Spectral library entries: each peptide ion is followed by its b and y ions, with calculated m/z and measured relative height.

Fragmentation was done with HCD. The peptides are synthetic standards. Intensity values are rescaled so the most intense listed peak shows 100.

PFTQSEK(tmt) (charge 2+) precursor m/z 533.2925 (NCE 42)
-----
245.1284 ... 55 "b(2)"
346.1761 ... 13 "b(3)"
376.2757 ... 65 "y(1)"
505.3183 ... 38 "y(2)"
592.3503 ... 100 "y(3)"
720.4089 ... 30 "y(4)"
821.4566 ... 52 "y(5)"
968.5250 ... 12 "y(6)"
-----

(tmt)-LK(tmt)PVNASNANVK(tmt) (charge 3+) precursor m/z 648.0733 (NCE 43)
-----
343.2543 ... 30 "b(1)"
350.7597 ... 35 "b(2)(2+)"
376.2757 ... 100 "y(1)"
399.2861 ... 11 "b(3)(2+)"
448.8203 ... 26 "b(4)(2+)"
475.3441 ... 27 "y(2)"
505.8418 ... 63 "b(5)(2+)"
541.3604 ... 26 "b(6)(2+)"
584.8763 ... 19 "b(7)(2+)"
589.3871 ... 27 "y(3)"
641.8978 ... 24 "b(8)(2+)"
660.4242 ... 19 "y(4)"
677.4164 ... 9 "b(9)(2+)"
700.5121 ... 21 "b(2)"
774.4671 ... 14 "y(5)"
861.4991 ... 10 "y(6)"
896.6334 ... 6 "b(4)"
932.5363 ... 8 "y(7)"
1010.6763 ... 13 "b(5)"
1046.5792 ... 5 "y(8)"
1242.7003 ... 12 "y(10)"
-----

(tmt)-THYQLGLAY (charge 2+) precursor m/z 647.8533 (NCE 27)
-----
182.0812 ... 4 "y(1)"
253.1183 ... 7 "y(2)"
366.2024 ... 6 "y(3)"
380.2030 ... 26 "b(4)(2+)"
436.7450 ... 14 "b(5)(2+)"
465.2558 ... 100 "b(6)(2+)"
468.2768 ... 6 "b(2)"
521.7978 ... 34 "b(7)(2+)"
536.3079 ... 1 "y(5)"
557.3163 ... 18 "b(8)(2+)"
631.3401 ... 8 "b(3)"
759.3987 ... 13 "b(4)"
872.4828 ... 6 "b(5)"
929.5042 ... 11 "b(6)"
1042.5883 ... 6 "b(7)"
1113.6254 ... 2 "b(8)"
-----

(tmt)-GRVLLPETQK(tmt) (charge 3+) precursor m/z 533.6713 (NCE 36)
-----
222.1500 ... 22 "b(2)(2+)"
252.6708 ... 2 "y(2)(2+)"
271.6842 ... 8 "b(3)(2+)"
303.1946 ... 5 "y(3)(2+)"
328.2263 ... 32 "b(4)(2+)"
376.2757 ... 48 "y(1)"
384.7683 ... 45 "b(5)(2+)"
416.2423 ... 48 "y(5)(2+)"
433.2947 ... 18 "b(6)(2+)"
443.2928 ... 5 "b(2)"
472.7843 ... 5 "y(6)(2+)"
497.8160 ... 60 "b(7)(2+)"
504.3343 ... 40 "y(2)"
542.3612 ... 2 "b(3)"
548.3398 ... 12 "b(8)(2+)"
605.3820 ... 88 "y(3)"
612.3691 ... 15 "b(9)(2+)"
655.4453 ... 15 "b(4)"
734.4246 ... 32 "y(4)"
768.5293 ... 35 "b(5)"
831.4774 ... 100 "y(5)"
944.5614 ... 10 "y(6)"
994.6247 ... 12 "b(7)"
1057.6455 ... 2 "y(7)"
1095.6724 ... 5 "b(8)"
1156.7139 ... 2 "y(8)"
1223.7310 ... 5 "b(9)"
-----